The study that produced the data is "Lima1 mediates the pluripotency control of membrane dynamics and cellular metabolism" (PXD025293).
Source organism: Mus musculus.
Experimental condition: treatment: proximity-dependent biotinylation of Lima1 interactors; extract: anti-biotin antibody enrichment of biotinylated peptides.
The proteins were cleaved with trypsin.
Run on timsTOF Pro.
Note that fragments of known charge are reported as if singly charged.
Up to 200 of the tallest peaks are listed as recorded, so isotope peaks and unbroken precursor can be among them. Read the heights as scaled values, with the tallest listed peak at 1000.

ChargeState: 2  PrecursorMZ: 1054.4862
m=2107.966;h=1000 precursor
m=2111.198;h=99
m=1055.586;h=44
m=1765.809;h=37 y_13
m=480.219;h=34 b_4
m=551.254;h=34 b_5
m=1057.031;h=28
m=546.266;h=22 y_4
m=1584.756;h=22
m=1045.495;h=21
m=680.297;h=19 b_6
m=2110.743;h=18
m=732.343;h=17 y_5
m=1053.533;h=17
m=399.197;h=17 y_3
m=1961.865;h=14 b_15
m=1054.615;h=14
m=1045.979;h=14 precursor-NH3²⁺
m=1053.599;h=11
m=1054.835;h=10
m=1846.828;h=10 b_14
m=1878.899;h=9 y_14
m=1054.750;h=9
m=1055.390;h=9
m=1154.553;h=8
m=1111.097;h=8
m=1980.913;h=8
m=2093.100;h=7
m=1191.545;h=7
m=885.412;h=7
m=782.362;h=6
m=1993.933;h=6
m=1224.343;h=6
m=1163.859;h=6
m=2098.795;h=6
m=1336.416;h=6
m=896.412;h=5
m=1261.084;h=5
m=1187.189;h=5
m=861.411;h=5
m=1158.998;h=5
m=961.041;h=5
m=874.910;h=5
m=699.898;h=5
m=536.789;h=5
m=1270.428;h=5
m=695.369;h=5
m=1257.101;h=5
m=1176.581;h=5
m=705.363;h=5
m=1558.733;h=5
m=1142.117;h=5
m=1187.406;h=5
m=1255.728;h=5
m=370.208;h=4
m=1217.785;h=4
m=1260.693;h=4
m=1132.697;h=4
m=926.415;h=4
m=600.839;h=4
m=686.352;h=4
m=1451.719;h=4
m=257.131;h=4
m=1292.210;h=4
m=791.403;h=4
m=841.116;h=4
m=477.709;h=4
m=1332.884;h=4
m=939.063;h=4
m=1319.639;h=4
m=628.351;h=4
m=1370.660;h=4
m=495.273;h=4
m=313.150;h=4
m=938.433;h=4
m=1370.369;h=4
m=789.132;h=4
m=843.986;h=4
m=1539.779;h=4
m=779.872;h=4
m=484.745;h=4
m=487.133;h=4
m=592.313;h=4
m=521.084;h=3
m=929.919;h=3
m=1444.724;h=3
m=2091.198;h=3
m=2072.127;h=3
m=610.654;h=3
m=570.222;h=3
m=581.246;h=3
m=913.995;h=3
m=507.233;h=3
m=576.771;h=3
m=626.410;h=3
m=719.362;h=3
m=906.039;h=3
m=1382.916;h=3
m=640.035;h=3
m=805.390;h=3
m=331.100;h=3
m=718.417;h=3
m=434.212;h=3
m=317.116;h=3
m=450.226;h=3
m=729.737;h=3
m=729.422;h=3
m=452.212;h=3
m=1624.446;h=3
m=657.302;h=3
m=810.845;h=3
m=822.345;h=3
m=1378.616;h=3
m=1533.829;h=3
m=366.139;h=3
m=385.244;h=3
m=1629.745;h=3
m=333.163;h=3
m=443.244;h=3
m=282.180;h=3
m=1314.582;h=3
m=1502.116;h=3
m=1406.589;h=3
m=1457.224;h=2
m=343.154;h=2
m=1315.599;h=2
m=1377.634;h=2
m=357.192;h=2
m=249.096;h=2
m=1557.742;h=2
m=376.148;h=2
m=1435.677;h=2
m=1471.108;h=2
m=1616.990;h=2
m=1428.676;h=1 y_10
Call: DNIHAEIC[Carbamidomethyl]FLYWFHDK
Certainty: 0.99
Modifications: carbamidomethylation on C8 | Chemical formula: C99H134N24O26S | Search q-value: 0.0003